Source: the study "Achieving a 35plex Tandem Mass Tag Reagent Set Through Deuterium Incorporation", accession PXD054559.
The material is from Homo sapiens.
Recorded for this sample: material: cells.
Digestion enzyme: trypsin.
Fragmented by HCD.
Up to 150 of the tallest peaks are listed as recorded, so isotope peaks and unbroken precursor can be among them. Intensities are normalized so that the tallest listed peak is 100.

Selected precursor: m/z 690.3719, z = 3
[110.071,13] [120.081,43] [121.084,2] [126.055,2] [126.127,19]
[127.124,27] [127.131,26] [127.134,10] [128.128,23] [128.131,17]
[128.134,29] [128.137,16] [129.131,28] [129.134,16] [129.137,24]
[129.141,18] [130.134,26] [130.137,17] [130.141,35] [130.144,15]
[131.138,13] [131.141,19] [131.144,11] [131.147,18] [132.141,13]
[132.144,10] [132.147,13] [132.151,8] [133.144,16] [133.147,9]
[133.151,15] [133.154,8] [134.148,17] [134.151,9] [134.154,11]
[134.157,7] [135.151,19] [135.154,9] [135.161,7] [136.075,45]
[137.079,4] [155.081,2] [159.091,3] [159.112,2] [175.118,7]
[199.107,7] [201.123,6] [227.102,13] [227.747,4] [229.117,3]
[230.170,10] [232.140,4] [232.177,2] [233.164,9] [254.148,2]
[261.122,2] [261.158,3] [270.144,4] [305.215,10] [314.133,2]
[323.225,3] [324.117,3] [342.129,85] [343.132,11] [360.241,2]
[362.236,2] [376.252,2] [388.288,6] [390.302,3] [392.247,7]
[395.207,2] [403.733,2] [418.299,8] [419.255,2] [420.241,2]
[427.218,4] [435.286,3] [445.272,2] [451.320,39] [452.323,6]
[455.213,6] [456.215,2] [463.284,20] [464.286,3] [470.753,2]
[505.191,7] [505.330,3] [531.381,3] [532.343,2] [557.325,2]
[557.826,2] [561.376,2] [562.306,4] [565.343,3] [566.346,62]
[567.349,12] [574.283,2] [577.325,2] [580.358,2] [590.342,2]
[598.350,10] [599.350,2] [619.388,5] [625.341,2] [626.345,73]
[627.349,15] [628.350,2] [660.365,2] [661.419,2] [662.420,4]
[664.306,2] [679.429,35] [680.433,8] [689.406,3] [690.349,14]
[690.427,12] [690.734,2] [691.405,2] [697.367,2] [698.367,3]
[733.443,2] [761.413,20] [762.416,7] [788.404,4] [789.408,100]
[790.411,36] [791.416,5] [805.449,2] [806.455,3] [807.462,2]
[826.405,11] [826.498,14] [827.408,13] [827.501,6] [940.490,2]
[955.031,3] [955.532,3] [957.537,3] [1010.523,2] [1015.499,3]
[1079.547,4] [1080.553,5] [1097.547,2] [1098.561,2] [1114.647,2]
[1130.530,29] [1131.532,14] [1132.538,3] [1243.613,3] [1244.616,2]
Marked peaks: 451.320 -> y1 +K(tmtpro); 566.346 -> y2 +D; 679.429 -> y3 +I; 826.498 -> y4 +F; 392.247 -> b1 +(tmtpro)-S; 463.284 -> b2 +A; 626.345 -> b3 +Y; 789.408 -> b4 +Y; 1015.499 -> b6 +PE; 1130.530 -> b7 +D; 1243.613 -> b8 +L; 661.419 -> y3-H2O; 445.272 -> b2-H2O; 435.286 -> a2; 598.350 -> a3; 761.413 -> a4; 199.107 -> int. PE-CO; 201.123 -> int. DL-CO; 227.102 -> int. PE; 229.117 -> int. DL; 233.164 -> int. LF-CO; 261.122 -> int. YP; 261.158 -> int. LF; 324.117 -> int. PED-H2O; 342.129 -> int. PED; 455.213 -> int. PEDL; 505.191 -> int. YPED; 120.081 -> imm(F); 136.075 -> imm(Y); 305.215 -> tag ion; 126.127 -> reporter ion; 127.124 -> reporter ion; 127.131 -> reporter ion; 127.134 -> reporter ion; 128.128 -> reporter ion; 128.131 -> reporter ion; 128.134 -> reporter ion; 128.137 -> reporter ion; 129.131 -> reporter ion; 129.134 -> reporter ion; 129.137 -> reporter ion; 129.141 -> reporter ion; 130.134 -> reporter ion; 130.137 -> reporter ion; 130.141 -> reporter ion; 130.144 -> reporter ion; 131.138 -> reporter ion; 131.141 -> reporter ion; 131.144 -> reporter ion; 131.147 -> reporter ion; 132.141 -> reporter ion; 132.144 -> reporter ion; 132.147 -> reporter ion; 132.151 -> reporter ion; 133.144 -> reporter ion; 133.147 -> reporter ion; 133.151 -> reporter ion; 133.154 -> reporter ion; 134.148 -> reporter ion; 134.151 -> reporter ion; 134.154 -> reporter ion; 134.157 -> reporter ion; 135.151 -> reporter ion; 135.154 -> reporter ion; 135.161 -> reporter ion; 121.084 -> imm(F) isotope; 137.079 -> imm(Y) isotope; 343.132 -> int. PED isotope; 452.323 -> y1 isotope; 456.215 -> int. PEDL isotope; 464.286 -> b2 isotope; 567.349 -> y2 isotope; 599.350 -> a3 isotope; 627.349 -> b3 isotope; 628.350 -> b3 2nd isotope; 680.433 -> y3 isotope; 762.416 -> a4 isotope; 790.411 -> b4 isotope; 791.416 -> b4 2nd isotope; 827.501 -> y4 isotope; 1131.532 -> b7 isotope; 1132.538 -> b7 2nd isotope; 1244.616 -> b8 isotope
Peptide call: (tmtpro)-SAYYPEDLFIDK(tmtpro)
Assignment confidence: confident
Chemical formula: C85[13C]14H147N15[15N]4O28
Explained intensity: 85%
Bonds covered: 10 of 11
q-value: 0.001
Protein match: Glypican-3 (GPC3, P51654)
Position in protein: 359-370
Protein's organism: Homo sapiens
Observed mass: 2068.094 Da
Residues the ladder does not order: P5-E6